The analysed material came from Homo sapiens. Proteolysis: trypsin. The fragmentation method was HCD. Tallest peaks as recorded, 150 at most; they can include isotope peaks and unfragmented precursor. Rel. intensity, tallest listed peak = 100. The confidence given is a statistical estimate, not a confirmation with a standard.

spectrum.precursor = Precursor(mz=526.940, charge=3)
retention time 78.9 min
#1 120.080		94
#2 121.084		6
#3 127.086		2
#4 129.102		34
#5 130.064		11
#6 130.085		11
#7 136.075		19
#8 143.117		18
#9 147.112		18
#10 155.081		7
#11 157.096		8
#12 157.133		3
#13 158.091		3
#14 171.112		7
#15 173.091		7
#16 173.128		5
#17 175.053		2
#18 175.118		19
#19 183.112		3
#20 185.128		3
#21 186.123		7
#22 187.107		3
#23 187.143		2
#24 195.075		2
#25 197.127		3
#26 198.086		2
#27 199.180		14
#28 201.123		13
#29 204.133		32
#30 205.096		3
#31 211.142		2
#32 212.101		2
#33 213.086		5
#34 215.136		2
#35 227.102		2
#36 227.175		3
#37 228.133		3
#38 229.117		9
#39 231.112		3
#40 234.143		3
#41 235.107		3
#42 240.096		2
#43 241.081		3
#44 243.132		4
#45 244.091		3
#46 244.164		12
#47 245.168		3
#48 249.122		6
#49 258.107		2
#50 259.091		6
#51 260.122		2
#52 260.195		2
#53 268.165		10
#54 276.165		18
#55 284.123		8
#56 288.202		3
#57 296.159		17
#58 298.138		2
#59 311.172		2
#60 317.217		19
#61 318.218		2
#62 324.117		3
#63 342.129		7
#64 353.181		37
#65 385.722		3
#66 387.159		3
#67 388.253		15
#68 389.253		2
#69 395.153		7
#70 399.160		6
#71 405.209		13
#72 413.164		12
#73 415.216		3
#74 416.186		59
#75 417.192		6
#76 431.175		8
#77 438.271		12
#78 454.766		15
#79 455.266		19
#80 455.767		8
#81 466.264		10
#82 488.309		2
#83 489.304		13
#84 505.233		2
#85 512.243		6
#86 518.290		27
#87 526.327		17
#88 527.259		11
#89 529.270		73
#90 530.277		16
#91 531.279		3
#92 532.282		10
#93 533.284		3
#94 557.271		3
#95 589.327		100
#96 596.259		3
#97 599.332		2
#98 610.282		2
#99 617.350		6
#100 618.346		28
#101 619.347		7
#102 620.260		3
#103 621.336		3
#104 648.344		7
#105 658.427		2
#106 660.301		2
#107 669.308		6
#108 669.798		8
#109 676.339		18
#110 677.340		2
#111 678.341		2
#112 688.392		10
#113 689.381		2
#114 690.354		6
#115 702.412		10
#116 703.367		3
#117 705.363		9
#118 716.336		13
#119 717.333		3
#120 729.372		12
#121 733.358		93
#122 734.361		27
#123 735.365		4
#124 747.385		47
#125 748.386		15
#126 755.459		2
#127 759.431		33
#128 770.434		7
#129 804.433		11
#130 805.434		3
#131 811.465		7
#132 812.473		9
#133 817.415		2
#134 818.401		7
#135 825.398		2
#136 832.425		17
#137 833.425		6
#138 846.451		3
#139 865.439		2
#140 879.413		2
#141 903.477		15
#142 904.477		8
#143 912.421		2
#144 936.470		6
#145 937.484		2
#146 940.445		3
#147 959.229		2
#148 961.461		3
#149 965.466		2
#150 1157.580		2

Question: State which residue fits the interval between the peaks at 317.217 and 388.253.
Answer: The spacing comes out at 71.036. That corresponds to alanine (A), residue mass 71.037.

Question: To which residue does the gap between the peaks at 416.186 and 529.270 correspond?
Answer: Subtraction gives 113.084, which matches the residue mass of leucine or isoleucine (L/I) (113.084).

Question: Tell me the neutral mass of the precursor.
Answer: 1577.798 Da, found by subtracting 1.00728 from the m/z and multiplying the difference by 3.

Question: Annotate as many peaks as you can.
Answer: 147.11 (y1 +K); 204.13 (y2 +G); 317.22 (y3 +I); 388.25 (y4 +A); 489.30 (y5 +T); 618.35 (y6 +E); 747.39 (y7 +E); 846.45 (y8 +V); 903.48 (y9 +G); 690.35 (y13 2+); 416.19 (b3 +[Carbamyl]-RTD); 529.27 (b4 +I); 676.34 (b5 +F); 733.36 (b6 +G); 832.43 (b7 +V); 961.46 (b8 +E); 129.10 (y1-H2O); 130.09 (y1-NH3); 186.12 (y2-H2O); 187.11 (y2-NH3); 729.37 (y7-H2O); 415.22 (y8-NH3 2+); 399.16 (b3-NH3); 512.24 (b4-NH3); 716.34 (b6-NH3); 648.34 (a5); 705.36 (a6); 804.43 (a7); 143.12 (int IG-CO); 155.08 (int TA-H2O); 157.10 (int GV); 157.13 (int AI-CO); 171.11 (int IG); 173.09 (int TA); 185.13 (int AI); 201.12 (int DI-CO); 205.10 (int FG); 229.12 (int DI); 241.08 (int EE-H2O); 259.09 (int EE); 431.18 (int EETA); 120.08 (imm F); 121.08 (imm F isotope); 318.22 (y3 isotope); 389.25 (y4 isotope); 417.19 (b3 isotope); 530.28 (b4 isotope); 531.28 (b4 2nd isotope); 619.35 (y6 isotope); 677.34 (b5 isotope); 717.33 (b6-NH3 isotope); 734.36 (b6 isotope); 735.37 (b6 2nd isotope); 748.39 (y7 isotope); 805.43 (a7 isotope); 833.43 (b7 isotope); 904.48 (y9 isotope)

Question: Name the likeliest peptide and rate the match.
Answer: [Carbamyl]-RTDIFGVEETAIGK
Posterior probability: 0.99

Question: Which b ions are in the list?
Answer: b3, b4, b5, b6, b7 and b8.

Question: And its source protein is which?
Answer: Splicing factor 3A subunit 1 (SF3A1, Q15459), residues 473 to 486.

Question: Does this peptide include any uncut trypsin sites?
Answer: 1 in total, after R1.

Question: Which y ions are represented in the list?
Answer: y1, y2, y3, y4, y5, y6, y7, y8, y9 and y13.